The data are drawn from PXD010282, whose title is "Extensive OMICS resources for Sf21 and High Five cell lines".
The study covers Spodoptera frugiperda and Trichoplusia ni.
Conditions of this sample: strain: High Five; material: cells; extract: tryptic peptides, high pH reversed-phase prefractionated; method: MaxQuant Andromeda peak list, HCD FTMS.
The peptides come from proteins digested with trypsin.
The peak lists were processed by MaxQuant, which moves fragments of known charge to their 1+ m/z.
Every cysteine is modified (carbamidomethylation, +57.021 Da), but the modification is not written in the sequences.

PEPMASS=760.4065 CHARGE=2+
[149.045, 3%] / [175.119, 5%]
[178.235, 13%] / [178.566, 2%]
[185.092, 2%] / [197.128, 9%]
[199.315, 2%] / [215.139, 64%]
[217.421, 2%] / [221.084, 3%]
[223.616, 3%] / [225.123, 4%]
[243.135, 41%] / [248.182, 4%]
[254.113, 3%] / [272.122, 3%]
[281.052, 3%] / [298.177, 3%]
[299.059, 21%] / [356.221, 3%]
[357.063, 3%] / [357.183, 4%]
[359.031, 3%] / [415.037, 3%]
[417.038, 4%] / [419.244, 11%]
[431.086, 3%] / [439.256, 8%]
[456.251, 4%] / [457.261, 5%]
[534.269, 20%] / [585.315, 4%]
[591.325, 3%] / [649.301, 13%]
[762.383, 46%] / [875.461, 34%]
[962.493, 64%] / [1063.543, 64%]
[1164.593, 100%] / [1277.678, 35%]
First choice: EIITTSIIDDMLR (high, 99%)
PTMs: none; Elemental formula: C65H114N16O23S; Theoretical neutral mass: 1518.7963 Da; Intensity explained: 83%; Protein: Bifunctional lysine-specific demethylase and histidyl-hydroxylase (LOC113505739, A0A7E5WU31); Taxon: Trichoplusia ni; Measured neutral mass: 1518.798 Da
Matched peaks: 175.12 (y1), 215.14 (a2), 225.12 (b2-H2O), 243.14 (b2), 356.22 (b3), 419.24 (y3), 439.26 (b4-H2O), 457.26 (b4), 534.27 (y4), 649.30 (y5), 762.38 (y6), 875.46 (y7), 962.49 (y8), 1063.54 (y9), 1164.59 (y10), 1277.68 (y11)